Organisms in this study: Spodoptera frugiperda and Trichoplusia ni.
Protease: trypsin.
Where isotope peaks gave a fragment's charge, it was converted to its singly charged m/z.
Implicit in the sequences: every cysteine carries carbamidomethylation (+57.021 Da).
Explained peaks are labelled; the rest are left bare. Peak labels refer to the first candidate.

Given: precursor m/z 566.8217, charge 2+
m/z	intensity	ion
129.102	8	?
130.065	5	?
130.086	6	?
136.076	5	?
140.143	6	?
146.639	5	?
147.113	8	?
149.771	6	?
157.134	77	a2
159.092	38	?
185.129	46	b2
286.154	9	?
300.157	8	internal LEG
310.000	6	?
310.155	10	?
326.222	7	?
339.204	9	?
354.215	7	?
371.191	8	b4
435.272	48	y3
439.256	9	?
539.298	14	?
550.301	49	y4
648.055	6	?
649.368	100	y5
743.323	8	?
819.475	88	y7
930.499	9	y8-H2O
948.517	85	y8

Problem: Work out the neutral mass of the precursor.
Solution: 1131.629 Da, which is the difference m/z − 1.00728 multiplied by 2.

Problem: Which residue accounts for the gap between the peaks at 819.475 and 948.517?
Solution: That is a gap of 129.042, so it matches glutamate (E) (residue mass 129.043).

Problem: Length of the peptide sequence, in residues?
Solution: A total of 10 residues.

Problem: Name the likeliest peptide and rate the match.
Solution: ALEGIVN(deam)LFR
Match probability: 99%

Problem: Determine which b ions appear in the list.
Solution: b2 and b4.